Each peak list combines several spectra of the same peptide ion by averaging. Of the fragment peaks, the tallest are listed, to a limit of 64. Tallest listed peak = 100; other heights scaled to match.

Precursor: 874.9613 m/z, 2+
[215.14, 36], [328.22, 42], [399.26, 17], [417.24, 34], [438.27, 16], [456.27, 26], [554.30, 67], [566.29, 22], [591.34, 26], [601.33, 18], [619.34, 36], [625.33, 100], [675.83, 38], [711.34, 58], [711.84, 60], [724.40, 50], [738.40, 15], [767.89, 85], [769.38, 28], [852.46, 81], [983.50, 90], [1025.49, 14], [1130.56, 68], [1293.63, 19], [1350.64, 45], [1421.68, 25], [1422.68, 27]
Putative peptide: TLLAGYFMQVAHLER (prob. 99%)
Elemental formula: C80H125N21O21S
Explained intensity: 94%
Cleavages seen: 11 of 14
Marked peaks: b2 = 215.14, b3 = 328.22, b4 = 399.26, y3 = 417.24, b5-H2O = 438.27, b5 = 456.27, y4 = 554.30, a6 = 591.34, b6-H2O = 601.33, b6 = 619.34, y5 = 625.33, y11++ = 675.83, y12++ = 711.34, y12++ 13C = 711.84, y6 = 724.40, y13++ = 767.89, y7 = 852.46, y8 = 983.50, b9 = 1025.49, y9 = 1130.56, y10 = 1293.63, y11 = 1350.64, y12 = 1421.68, y12 13C = 1422.68

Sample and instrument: Species of origin: Zea mays. Fragmentation: CID.